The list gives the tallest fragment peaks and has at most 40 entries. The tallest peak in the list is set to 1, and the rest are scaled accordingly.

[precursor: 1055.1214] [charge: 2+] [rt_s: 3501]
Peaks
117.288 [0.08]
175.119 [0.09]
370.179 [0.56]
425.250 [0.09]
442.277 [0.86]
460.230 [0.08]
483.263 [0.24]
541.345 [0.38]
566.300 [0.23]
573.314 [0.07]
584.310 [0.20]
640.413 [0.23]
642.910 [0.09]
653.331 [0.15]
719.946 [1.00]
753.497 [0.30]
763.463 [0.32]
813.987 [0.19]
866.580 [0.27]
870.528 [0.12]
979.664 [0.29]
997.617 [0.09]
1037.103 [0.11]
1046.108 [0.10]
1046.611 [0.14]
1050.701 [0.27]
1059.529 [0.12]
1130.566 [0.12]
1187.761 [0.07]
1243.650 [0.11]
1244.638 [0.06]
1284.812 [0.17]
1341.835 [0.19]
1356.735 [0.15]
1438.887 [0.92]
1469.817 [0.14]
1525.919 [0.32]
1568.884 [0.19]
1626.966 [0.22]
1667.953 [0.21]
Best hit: C(+39.99)ILLTSPGPHALLLVVPLGR [0.70]
Precursor neutral mass: 2108.228 Da
Peaks accounted for: 175.119 = y1; 442.277 = y4; 541.345 = y5; 640.413 = y6; 753.497 = y7; 866.580 = y8; 979.664 = y9; 1050.701 = y10; 1187.761 = y11; 1284.812 = y12; 642.910 = y12++; 1341.835 = y13; 1438.887 = y14; 719.946 = y14++; 1525.919 = y15; 763.463 = y15++; 1626.966 = y16; 813.987 = y16++; 870.528 = y17++; 370.179 = b3; 483.263 = b4; 584.310 = b5; 1059.529 = b10; 1130.566 = b11; 1243.650 = b12; 1356.735 = b13; 1469.817 = b14; 1568.884 = b15; 1667.953 = b16; 425.250 = y4-NH3; 566.300 = b5-H2O; 653.331 = b6-H2O; 1046.108 = prec-H2O++; 1046.611 = prec-NH3++; 460.230 = int PGPHA; 573.314 = int PGPHAL

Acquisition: Sample species: Homo sapiens. Experimental condition: material: right atrium biopsy; clinical group: mitral valve regurgitation; fraction: 7. Proteins were proteolysed with trypsin. Instrument used: Q Exactive. Fragmentation used: HCD.